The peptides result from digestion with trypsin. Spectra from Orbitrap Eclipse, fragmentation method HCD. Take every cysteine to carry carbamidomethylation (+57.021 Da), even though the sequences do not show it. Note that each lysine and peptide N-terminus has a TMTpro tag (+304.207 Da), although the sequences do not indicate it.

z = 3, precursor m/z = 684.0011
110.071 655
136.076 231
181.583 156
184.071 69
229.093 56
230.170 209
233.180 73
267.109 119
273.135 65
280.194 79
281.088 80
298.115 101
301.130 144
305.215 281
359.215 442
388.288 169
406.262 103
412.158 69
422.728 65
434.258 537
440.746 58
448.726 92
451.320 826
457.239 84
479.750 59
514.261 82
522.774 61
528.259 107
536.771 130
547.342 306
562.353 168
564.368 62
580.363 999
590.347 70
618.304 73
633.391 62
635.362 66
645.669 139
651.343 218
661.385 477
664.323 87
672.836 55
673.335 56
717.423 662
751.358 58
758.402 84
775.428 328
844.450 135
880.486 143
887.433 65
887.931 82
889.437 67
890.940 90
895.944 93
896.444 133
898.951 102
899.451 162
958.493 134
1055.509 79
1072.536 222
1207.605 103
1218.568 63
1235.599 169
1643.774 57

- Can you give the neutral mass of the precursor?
  Neutral mass = 3 × (m/z − 1.00728) = 2048.981 Da.

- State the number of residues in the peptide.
  Residue count: 11.

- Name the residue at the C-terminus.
  Residue: lysine (K).

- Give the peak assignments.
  {"451.32": "y1", "580.36": "y2", "717.42": "y3", "359.22": "y3++", "880.49": "y4", "440.75": "y4++", "434.26": "b1", "547.34": "b2", "661.39": "b3", "775.43": "b4", "562.35": "y2-H2O", "758.40": "b4-NH3", "844.45": "b5-H3PO4", "958.49": "b6-H3PO4", "1072.54": "b7-H3PO4", "1235.60": "b8-H3PO4", "751.36": "b10-H3PO4++", "406.26": "a1", "633.39": "a3", "651.34": "precursor-H3PO4+++", "229.09": "internal NN", "267.11": "internal HE", "273.14": "internal YH-CO", "301.13": "internal YH", "110.07": "H immonium", "136.08": "Y immonium", "305.22": "whole tag"}

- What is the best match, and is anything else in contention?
  ELNNS(ph)NNYHEK (confidence 99%)

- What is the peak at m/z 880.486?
  The annotation at m/z 880.486 is y4, which stands for the last 4 residues (YHEK), charge 1+.

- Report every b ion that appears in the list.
  b1, b2, b3 and b4.